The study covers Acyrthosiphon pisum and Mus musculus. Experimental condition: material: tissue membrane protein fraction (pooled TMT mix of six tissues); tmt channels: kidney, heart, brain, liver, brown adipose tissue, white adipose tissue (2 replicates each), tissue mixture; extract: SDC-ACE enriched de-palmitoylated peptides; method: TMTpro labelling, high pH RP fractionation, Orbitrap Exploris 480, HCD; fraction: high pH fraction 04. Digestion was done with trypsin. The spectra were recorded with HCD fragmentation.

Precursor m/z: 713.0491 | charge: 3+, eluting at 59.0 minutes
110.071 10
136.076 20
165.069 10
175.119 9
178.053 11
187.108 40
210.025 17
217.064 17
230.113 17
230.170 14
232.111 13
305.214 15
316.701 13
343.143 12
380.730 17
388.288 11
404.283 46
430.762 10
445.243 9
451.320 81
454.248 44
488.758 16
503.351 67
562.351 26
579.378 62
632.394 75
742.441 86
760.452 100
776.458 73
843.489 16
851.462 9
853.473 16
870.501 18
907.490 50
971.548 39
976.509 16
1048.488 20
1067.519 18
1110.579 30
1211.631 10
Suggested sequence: [+304.2071]-VVEQM[+15.9949]C[+57.0215]VTQYQK[+304.2071]
Certainty: confident
Molecular formula: C80[13C]14H155N19[15N]4O28S2
Calculated monoisotopic mass: 2136.1204 Da
Precursor error: +2.4 ppm
Share of listed intensity explained: 63%
Cleavages seen: 11 of 11
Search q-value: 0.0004
Observed mass: 2136.125 Da
Order not fixed by the main ion series: none
Peak labels: {"136.08": "imm(Y)", "230.11": "int TQ", "305.21": "cleaved tag", "404.28": "b1", "451.32": "y1", "503.35": "b2", "562.35": "y2-NH3", "579.38": "y2", "632.39": "b3", "742.44": "y3", "760.45": "b4", "843.49": "b5-CH4SO", "853.47": "y4-NH3", "870.50": "y4", "907.49": "b5", "971.55": "y5", "1067.52": "b6"}